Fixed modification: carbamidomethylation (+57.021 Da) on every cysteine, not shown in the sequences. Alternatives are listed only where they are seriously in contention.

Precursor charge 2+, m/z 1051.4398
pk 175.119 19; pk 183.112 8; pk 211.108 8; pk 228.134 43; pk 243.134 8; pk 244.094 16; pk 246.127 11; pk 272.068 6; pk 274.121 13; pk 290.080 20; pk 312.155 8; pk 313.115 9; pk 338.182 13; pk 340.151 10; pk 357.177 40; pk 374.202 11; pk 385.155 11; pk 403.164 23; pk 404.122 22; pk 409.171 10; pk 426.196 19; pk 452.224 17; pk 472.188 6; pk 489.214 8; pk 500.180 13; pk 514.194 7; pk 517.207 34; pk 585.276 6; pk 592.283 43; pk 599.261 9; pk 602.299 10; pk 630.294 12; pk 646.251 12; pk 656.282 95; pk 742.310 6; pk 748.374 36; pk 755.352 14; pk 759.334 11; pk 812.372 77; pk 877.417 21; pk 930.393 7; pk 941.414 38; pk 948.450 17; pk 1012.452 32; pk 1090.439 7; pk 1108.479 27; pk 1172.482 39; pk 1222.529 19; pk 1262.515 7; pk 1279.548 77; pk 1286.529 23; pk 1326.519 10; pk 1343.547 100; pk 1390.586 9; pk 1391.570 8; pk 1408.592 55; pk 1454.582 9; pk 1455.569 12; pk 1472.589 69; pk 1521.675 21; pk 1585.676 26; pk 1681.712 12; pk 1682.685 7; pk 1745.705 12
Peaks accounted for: 175.12 (y1) | 211.11 (b2-NH3) | 228.13 (b2) | 243.13 (int(LE)) | 244.09 (int(NE)) | 246.13 (int(CL-CO)) | 272.07 (int(EC-H2O)) | 274.12 (int(CL)) | 290.08 (int(EC)) | 338.18 (y2) | 340.15 (b3-NH3) | 357.18 (b3) | 385.16 (int(ECL-H2O)) | 403.16 (int(ECL)) | 404.12 (int(NEC)) | 452.22 (y3) | 489.21 (a4) | 500.18 (b4-NH3) | 517.21 (b4) | 592.28 (y5-CH4SO) | 599.26 (y4) | 602.30 (a5) | 630.29 (b5) | 656.28 (y5) | 742.31 (b6-NH3) | 748.37 (y7-CH4SO) | 755.35 (y6) | 759.33 (b6) | 812.37 (y7) | 877.42 (y8-CH4SO) | 930.39 (b8) | 941.41 (y8) | 948.45 (y9-CH4SO) | 1012.45 (y9) | 1090.44 (b9) | 1108.48 (y10-CH4SO) | 1172.48 (y10) | 1222.53 (y11-CH4SO) | 1279.55 (y12-CH4SO) | 1286.53 (y11) | 1326.52 (y12-NH3) | 1343.55 (y12) | 1408.59 (y13-CH4SO) | 1454.58 (y13-H2O) | 1455.57 (y13-NH3) | 1472.59 (y13) | 1521.68 (y14-CH4SO) | 1585.68 (y14) | 1681.71 (y15-CH4SO) | 1745.71 (y15)
Candidate: LNECLEGNCAEGVGM[+15.9949]NYR 99%
Mods: oxidation on M15 | Calculated mass: 2100.8663 Da | Precursor error: -0.6 ppm | Cleavages seen: 16 of 17 | From protein: Prothrombin (F2, P00735) | Location: 101-118 | Observed mass: 2100.865 Da

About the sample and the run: Organism of origin: Mus musculus. Washed mouse platelets stimulated with thrombin (0.5 U/ml, 5 min); releasate and pellet lysed in SDC, reduced, alkylated, trypsin-digested, StageTip cleanup; nanoLC C18 50 cm, 70 min gradient, Orbitrap DDA top-20 HCD. Sample details: genotype: wild type; material: platelet releasate; treatment: thrombin 0.5 U/ml; time: 5 min; sex: male. Digest: trypsin. Data were collected with HCD fragmentation on Q Exactive HF.